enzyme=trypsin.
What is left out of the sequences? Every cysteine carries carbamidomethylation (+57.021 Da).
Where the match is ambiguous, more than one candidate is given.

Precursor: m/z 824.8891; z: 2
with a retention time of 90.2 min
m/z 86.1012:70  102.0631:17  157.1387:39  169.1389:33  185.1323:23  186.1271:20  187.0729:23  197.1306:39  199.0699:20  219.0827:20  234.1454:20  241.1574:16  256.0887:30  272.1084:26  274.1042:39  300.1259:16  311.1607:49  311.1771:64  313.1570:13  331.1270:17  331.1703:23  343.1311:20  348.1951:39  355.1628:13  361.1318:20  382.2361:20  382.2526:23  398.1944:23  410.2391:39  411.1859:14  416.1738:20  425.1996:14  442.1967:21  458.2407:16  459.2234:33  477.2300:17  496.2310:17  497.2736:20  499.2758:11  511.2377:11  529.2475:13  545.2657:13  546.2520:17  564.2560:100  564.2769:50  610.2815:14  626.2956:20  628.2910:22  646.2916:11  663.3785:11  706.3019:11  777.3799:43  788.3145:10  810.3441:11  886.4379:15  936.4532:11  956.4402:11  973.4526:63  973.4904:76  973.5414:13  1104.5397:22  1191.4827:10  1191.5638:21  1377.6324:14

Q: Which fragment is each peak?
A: y2 +SK at 234.15, y4 +EN at 477.23, y5 +S at 564.26, y7 +NV at 777.38, y9 +PV at 973.49, y10 +M at 1104.54, y11 +S at 1191.56, y13 +GE at 1377.63, b6 at 545.27, y4-H2O at 459.22, y5-H2O at 546.25, y6-NH3 at 646.29, b4-H2O at 311.18, SGE internal at 274.10, SEN internal at 331.13, PVNV internal at 410.24, PVNVS internal at 497.27

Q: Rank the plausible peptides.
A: {"ALSGESMPVNVSENSK": 0.99}

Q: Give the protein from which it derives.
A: Cadmium, zinc and cobalt-transporting ATPase (cadA, Q59465, Helicobacter pylori), residues 238 to 253.

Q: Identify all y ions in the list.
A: y2, y4, y5, y7, y9, y10, y11 and y13.

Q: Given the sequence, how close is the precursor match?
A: Theoretical m/z = 824.8960, thus error = -8.3 ppm.

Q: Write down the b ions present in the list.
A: b6.